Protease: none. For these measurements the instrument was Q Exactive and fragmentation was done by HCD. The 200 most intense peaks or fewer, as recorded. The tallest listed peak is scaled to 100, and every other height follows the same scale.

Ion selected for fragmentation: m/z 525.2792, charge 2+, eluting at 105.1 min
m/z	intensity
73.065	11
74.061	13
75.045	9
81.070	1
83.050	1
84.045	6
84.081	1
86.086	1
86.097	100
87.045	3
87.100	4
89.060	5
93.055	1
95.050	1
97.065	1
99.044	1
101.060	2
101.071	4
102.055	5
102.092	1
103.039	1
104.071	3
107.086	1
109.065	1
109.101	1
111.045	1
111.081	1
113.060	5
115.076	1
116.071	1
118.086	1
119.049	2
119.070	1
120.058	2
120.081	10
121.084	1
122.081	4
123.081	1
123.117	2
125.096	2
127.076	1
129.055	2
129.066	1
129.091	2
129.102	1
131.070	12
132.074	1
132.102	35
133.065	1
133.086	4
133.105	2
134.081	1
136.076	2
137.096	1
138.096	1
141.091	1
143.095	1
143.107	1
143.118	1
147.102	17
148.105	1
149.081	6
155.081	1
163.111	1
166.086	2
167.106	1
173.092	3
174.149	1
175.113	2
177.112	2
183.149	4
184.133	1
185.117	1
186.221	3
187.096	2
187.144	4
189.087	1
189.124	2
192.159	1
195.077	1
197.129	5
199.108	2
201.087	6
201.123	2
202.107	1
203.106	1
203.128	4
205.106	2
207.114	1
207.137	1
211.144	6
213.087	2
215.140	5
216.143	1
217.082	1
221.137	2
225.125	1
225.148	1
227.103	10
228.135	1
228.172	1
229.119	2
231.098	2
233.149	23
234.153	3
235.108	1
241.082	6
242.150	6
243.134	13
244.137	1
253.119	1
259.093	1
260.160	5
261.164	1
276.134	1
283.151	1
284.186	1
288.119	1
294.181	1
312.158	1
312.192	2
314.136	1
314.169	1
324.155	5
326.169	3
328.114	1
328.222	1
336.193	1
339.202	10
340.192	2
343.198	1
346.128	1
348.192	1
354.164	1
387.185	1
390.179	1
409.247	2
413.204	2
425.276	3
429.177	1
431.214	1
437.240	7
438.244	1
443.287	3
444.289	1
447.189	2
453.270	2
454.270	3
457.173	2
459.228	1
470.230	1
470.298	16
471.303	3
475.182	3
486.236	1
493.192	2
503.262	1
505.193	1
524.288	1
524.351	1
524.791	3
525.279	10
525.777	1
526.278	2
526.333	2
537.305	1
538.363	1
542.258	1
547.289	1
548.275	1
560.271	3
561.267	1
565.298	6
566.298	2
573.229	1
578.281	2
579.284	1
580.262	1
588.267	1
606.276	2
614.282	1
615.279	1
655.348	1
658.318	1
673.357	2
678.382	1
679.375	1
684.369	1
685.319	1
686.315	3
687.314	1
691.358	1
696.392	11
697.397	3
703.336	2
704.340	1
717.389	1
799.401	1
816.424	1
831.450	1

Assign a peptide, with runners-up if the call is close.
(-17.03)-QEIPEPLQL
How sure: 0.95

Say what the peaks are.
84.045 is a1; 86.097 is L/I immonium; 87.100 is L/I immonium iso1; 101.071 is Q immonium; 102.055 is E immonium; 132.102 is y1; 133.105 is y1 iso1; 213.087 is a2; 241.082 is b2; 242.150 is y2-H2O; 243.134 is y2-NH3; 244.137 is y2-NH3 iso1; 260.160 is y2; 261.164 is y2 iso1; 324.155 is int(PEP); 326.169 is a3; 339.202 is int(PLQ); 354.164 is b3; 437.240 is int(IPEP); 438.244 is int(IPEP) iso1; 453.270 is y4-NH3; 470.298 is y4; 471.303 is y4 iso1; 525.279 is precursor++; 525.777 is precursor++ iso1; 565.298 is int(PEPLQ); 566.298 is int(PEPLQ) iso1; 580.262 is b5; 678.382 is y6-H2O; 696.392 is y6; 697.397 is y6 iso1

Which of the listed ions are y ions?
y1, y2, y4 and y6.